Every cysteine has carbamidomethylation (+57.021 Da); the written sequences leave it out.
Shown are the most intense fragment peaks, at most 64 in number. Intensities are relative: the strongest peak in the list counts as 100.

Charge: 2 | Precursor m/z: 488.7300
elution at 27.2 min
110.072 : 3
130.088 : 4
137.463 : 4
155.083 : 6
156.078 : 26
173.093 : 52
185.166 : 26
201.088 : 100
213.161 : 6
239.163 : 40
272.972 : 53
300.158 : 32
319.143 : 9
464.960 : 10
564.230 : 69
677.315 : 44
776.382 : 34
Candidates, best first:
1) AEVIMNYH	highly likely, 90%
Mods: none; Chemical formula: C43H65N11O13S; Mass error: -3.0 ppm; Backbone bonds with an ion: 5 of 7; Taxon: Homo sapiens; Stretches of unproven order: A1-E2, M5-N6
Explained peaks:
m/z 110.072: imm(H)
m/z 156.078: y1+
m/z 173.093: a2+
m/z 185.166: int(VI-CO)
m/z 201.088: b2+
m/z 213.161: int(VI)
m/z 300.158: b3+
m/z 319.143: y2+
m/z 564.230: y4+
m/z 677.315: y5+
m/z 776.382: y6+

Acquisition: Organism: Homo sapiens. Fragmentation technique: HCD.